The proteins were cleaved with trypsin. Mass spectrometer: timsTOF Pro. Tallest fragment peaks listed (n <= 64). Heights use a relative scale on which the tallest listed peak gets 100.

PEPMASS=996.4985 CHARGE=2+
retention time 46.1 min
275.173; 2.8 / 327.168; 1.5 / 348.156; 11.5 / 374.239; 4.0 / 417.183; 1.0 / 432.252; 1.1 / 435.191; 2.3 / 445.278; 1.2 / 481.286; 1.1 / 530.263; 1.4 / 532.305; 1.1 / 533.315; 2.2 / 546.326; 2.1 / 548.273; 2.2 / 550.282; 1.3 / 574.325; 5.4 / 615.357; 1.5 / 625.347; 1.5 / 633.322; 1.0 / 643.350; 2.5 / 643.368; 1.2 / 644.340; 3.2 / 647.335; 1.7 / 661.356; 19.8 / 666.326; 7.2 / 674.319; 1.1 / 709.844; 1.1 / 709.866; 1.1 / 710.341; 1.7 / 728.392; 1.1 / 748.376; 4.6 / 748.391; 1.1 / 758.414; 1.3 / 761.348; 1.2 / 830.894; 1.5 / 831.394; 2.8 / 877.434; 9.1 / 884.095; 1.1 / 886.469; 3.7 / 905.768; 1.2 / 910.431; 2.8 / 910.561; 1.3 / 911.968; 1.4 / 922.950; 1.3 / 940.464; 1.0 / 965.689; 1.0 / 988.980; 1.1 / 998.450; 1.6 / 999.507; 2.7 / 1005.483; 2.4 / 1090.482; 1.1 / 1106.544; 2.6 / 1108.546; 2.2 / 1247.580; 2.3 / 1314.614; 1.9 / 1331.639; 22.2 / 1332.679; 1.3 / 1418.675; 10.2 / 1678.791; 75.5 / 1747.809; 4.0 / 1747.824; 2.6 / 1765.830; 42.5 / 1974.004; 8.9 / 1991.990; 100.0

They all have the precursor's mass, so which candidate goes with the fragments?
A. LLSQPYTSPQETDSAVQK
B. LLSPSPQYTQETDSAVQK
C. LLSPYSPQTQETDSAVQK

The answer is C.

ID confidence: confident
Assignments: {"y2+": 275.173, "PQT internal": 327.168, "SPY internal": 348.156, "y3+": 374.239, "SPYS internal": 435.191, "y4+": 445.278, "y5+": 532.305, "a5+": 546.326, "b5+": 574.325, "b6-H2O+": 643.350, "y6+": 647.335, "b6+": 661.356, "y12++": 666.326, "PYSPQT internal": 674.319, "y13++": 709.844, "y13++ 13C": 710.341, "y7+": 748.391, "b7+": 758.414, "y15-H2O++": 830.894, "y15-NH3++": 831.394, "y8+": 877.434, "b8+": 886.469, "y9+": 1005.483, "y10+": 1106.544, "y12-NH3+": 1314.614, "y12+": 1331.639, "y13+": 1418.675, "y15+": 1678.791, "y16-H2O+": 1747.809, "y16+": 1765.830, "precursor+": 1991.990}